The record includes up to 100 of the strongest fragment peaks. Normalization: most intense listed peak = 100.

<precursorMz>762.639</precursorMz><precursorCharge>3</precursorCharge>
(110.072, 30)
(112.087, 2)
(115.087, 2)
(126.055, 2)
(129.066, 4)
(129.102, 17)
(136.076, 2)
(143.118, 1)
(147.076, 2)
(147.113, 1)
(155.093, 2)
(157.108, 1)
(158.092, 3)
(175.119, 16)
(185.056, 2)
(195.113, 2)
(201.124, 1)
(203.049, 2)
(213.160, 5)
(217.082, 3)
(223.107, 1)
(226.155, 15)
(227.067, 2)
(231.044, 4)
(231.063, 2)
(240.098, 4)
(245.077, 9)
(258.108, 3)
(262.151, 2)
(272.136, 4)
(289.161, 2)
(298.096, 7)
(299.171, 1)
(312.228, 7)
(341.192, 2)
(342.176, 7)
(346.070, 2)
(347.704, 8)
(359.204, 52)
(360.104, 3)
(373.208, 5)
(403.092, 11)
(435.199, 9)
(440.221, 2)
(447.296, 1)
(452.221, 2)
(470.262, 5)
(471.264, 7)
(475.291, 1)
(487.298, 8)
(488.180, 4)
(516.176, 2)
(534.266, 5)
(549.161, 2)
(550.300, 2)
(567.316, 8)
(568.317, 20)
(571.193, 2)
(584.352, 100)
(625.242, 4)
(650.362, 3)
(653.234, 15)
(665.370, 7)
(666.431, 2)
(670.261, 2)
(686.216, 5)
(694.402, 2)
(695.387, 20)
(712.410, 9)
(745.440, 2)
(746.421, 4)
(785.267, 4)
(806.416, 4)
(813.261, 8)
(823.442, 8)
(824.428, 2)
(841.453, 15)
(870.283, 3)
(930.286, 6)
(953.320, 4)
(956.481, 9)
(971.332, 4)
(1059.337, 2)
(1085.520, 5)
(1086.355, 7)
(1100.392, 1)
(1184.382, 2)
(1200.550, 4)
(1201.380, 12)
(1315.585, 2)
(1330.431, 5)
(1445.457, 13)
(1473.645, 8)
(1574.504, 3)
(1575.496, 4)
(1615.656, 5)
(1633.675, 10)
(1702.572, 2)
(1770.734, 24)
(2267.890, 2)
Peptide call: C[Pyro-carbamidomethyl]SDGIHC[Carbamidomethyl]GTDDEDEQPKPSR
Probability: 75%
Fragment annotation:
| m/z | ion |
|---|---|
| 584.352 | y5 |
| 359.204 | y3 |
| 110.072 | Imm-H |
| 1770.734 | y15 |
| 695.387 | y6-17 |
| 175.119 | y1 |
| 226.155 | internal PK |
| 653.234 | b6 |
| 841.453 | y7 |
| 1445.457 | b13 |
| 1201.380 | b11 |
| 403.092 | b4 |
| 1633.675 | y14 |
| 956.481 | y8 |
| 245.077 | internal DE |
| 712.410 | y6 |
| 1473.645 | y13 |
| 813.261 | b7 |
| 823.442 | y7-18 |
| 347.704 | y6-18^2 |
| 487.298 | y4 |
| 342.176 | y3-17 |
| 1086.355 | b10 |
| 298.096 | internal HC[Carbamidomethyl] |
| 1330.431 | b12 |
| 1085.520 | y9 |
| 1615.656 | y14-18 |
| 488.180 | a5 |
| 625.242 | a6 |
| 240.098 | internal EQ-18 |
| 785.267 | a7 |
| 1200.550 | y10 |
| 971.332 | b9 |
| 231.044 | b2 |
| 1575.496 | b14 iso1 |
| 953.320 | b9-18 |
| 360.104 | internal DDE |
| 870.283 | b8 |
| 217.082 | internal TD |
| 158.092 | y1-17 |
| 1574.504 | b14 |
| 258.108 | internal EQ |
| 227.067 | internal DE-18 |
| 341.192 | y3-18 |
| 1702.572 | b15 |
| 262.151 | y2 |
| 346.070 | b3 |
| 112.087 | Imm-R-17 |
| 694.402 | y6-18 |
| 203.049 | a2 |
| 516.176 | b5 |
| 824.428 | y7-17 |
| 1315.585 | y11 |
| 231.063 | internal DD |
| 157.108 | y1-18 |

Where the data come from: Species listed for the study: Spodoptera frugiperda and Trichoplusia ni. The sample: strain: Sf21; material: cells; extract: tryptic peptides, high pH reversed-phase prefractionated; method: MaxQuant Andromeda peak list, HCD FTMS. Peptides were produced with trypsin as the protease. The peak lists were processed by MaxQuant, which moves fragments of known charge to their 1+ m/z.